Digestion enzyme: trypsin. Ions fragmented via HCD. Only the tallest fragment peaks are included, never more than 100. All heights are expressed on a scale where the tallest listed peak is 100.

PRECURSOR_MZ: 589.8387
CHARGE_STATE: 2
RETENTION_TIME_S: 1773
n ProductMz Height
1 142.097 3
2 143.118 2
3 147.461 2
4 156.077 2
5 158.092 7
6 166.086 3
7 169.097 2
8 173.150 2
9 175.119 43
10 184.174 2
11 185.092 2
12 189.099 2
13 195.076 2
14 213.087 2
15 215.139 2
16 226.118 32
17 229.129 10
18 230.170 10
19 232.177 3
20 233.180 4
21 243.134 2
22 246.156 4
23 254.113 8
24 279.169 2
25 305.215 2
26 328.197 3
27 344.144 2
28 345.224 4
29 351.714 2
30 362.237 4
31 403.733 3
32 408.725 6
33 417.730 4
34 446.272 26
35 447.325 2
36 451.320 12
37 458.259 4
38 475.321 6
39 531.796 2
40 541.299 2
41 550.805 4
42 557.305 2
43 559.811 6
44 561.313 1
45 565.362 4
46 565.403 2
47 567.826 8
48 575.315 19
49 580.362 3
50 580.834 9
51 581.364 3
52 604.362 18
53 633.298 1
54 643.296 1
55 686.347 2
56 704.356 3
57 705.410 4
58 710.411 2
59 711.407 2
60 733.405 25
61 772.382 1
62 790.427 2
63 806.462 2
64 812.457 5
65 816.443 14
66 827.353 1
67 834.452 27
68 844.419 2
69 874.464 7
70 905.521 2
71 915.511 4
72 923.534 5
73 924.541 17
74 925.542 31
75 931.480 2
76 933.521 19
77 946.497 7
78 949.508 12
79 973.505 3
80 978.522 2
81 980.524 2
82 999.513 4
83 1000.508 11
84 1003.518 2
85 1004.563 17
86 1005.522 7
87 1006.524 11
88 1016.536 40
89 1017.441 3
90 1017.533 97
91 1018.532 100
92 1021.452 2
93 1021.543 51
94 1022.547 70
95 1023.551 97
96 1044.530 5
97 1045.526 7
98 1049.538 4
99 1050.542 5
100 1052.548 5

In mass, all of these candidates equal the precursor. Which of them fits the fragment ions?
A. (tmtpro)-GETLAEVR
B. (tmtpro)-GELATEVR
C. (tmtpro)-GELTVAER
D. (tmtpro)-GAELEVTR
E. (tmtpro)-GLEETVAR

Answer E: (tmtpro)-GLEETVAR. Compare the matched b and y ions: 4 for A, 5 for B, 6 for C, 3 for D and 13 for E.

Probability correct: 99%
Fragment matches:
175.119 y1
834.452 b5
446.272 y4
733.405 b4
575.315 y5
933.521 b6
604.362 b3
1004.563 b7
816.443 b5-H2O
229.129 y2-NH3
580.834 parent-H2O++
158.092 y1-NH3
475.321 b2
246.156 y2
345.224 y3
705.410 a4
362.237 b1
915.511 b6-H2O
704.356 y6
328.197 y3-NH3
905.521 a6
305.215 tag ion
806.462 a5
447.325 a2
686.347 y6-H2O
557.305 y5-H2O